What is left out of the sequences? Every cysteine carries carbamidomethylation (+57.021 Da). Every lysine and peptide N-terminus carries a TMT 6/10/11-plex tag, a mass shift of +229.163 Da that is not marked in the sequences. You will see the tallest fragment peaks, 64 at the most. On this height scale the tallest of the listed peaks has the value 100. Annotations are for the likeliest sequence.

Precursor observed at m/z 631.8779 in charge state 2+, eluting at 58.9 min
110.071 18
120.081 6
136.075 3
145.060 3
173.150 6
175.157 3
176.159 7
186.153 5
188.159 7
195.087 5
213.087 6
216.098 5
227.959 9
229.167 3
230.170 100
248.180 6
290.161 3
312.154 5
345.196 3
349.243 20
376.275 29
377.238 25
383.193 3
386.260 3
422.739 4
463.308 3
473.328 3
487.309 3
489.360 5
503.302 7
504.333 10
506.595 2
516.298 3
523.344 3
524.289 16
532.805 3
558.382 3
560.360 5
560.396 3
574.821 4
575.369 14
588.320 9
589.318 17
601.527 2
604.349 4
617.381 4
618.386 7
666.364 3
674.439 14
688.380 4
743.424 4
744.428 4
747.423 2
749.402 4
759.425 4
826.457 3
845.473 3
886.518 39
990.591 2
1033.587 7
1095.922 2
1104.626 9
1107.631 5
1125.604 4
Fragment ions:
y1 +K 376.275
y2 +Q 504.333
y3 +A 575.369
y4 +V 674.439
y6 +PD 886.518
b1 +F 377.238
b3 +PD 589.318
b4 +V 688.380
b5 +A 759.425
y2-NH3 487.309
a1 349.243
int PDV 312.154
int PDVA 383.193
imm F 120.081
cleaved tag 230.170
Top candidate: FPDVAQK
Probability: 95%
PTMs: only the fixed ones
Theoretical neutral mass: 1261.7436 Da
Mass error: -1.9 ppm
Intensity explained: 55%
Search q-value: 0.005
Organism: Drosophila melanogaster
Measured neutral mass: 1261.741 Da

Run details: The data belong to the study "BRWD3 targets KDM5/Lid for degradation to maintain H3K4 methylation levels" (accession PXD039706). The sample analysed here came from Drosophila melanogaster. Experimental condition: material: embryos; time: 18-24 h after egg laying; extract: anti-HA immunoprecipitation; mixed conditions: BRWD3-HA IP and Oregon-R control IP, 3 replicates each. Peptides were produced with trypsin as the protease. Tandem mass spectra were obtained on Orbitrap Fusion by means of HCD fragmentation.